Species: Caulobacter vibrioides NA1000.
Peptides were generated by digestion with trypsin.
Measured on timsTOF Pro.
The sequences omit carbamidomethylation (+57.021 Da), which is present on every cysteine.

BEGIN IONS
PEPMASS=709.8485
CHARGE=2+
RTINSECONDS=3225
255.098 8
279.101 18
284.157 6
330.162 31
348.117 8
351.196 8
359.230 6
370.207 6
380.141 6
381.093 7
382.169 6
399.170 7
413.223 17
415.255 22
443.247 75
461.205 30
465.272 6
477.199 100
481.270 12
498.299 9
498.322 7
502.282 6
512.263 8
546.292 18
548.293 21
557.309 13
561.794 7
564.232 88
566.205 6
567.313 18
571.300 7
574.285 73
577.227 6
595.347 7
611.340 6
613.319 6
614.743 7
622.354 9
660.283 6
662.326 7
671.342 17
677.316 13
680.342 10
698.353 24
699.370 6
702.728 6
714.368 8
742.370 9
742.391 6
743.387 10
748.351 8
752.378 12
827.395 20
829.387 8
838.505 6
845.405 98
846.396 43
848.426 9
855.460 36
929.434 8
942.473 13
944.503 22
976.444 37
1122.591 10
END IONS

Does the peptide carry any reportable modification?
No, there is none to report.

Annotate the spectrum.
279.10 → y2
380.14 → y3
477.20 → y4
564.23 → y5
677.32 → y6
748.35 → y7
845.41 → y8
976.44 → y9
330.16 → b3
443.25 → b4
574.29 → b5
671.34 → b6
742.37 → b7
855.46 → b8
827.40 → y8-H2O
1122.59 → b11-H2O
415.26 → a4
546.29 → a5
413.22 → internal LMPA
567.31 → internal PALSPT

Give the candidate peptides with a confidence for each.
* TDILMPALSPTME - very strong, 99%

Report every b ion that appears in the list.
b3, b4, b5, b6, b7 and b8.

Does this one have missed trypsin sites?
No site was missed.